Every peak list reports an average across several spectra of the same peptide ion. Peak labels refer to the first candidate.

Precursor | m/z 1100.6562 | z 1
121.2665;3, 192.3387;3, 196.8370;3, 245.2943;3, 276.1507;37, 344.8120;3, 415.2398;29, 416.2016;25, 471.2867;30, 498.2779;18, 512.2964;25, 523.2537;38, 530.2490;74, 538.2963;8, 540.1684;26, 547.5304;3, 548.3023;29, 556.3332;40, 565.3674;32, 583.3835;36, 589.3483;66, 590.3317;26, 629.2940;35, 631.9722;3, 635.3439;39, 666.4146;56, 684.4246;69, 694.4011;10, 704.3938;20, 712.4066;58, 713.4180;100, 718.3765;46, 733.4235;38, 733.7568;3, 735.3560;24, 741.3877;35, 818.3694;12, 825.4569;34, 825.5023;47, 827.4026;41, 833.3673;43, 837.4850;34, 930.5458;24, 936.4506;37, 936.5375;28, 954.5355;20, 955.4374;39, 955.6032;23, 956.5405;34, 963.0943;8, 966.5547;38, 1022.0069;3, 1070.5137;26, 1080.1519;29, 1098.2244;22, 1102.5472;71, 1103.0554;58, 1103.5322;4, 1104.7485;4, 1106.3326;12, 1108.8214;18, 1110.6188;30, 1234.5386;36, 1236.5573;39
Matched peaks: 276.1507 = y2 | 589.3483 = y5 | 718.3765 = y6 | 930.5458 = y8 | 512.2964 = b5 | 712.4066 = b7 | 825.5023 = b8 | 954.5355 = b9 | 694.4011 = b7-H2O | 936.5375 = b9-H2O | 684.4246 = a7
Rank 1: IGVIESLLEK
Match probability: 99%
Modifications: none; Molecular formula: C50H89N11O16; Theoretical neutral mass: 1099.6489 Da; Bonds covered: 6 of 9; Order not fixed by the main ion series: I1-G2, V3-I4, S6-L7

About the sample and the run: organism=Zea mays. Spectra were acquired by CID fragmentation.